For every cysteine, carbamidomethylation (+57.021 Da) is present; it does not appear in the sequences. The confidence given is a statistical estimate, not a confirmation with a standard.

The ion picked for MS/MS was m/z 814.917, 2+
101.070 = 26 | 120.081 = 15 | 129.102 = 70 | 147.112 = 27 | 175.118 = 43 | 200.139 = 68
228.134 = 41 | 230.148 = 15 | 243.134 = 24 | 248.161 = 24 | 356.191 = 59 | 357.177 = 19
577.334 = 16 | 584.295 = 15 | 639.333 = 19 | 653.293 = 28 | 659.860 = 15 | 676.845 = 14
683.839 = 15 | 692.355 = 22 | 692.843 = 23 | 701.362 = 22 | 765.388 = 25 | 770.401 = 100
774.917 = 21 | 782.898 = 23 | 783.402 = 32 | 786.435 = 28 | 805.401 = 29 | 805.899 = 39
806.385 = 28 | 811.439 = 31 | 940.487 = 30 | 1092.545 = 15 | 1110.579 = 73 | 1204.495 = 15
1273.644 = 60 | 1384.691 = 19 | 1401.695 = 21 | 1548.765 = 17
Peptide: NLQYGIESFSNKTK - almost certain
Mods: none
Chemical formula: C72H113N19O24
Share of listed intensity explained: 59%
Backbone bonds with an ion: 8 of 13
Measured neutral mass: 1627.819 Da
Peak identities: 101.070 (imm(Q)) | 120.081 (imm(F)) | 129.102 (y1-18) | 147.112 (y1) | 200.139 (a2) | 228.134 (b2) | 230.148 (y2-18) | 243.134 (internal IE) | 248.161 (y2) | 356.191 (b3) | 577.334 (y5) | 692.355 (y12-18^2) | 692.843 (y12-17^2) | 701.362 (y12^2) | 805.899 (prec-18^2) | 811.439 (y7) | 940.487 (y8) | 1110.579 (y10) | 1273.644 (y11) | 1384.691 (y12-17) | 1401.695 (y12)

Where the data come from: The sample: run type: standard. Fragmentation was done with HCD. Material: synthetic peptides.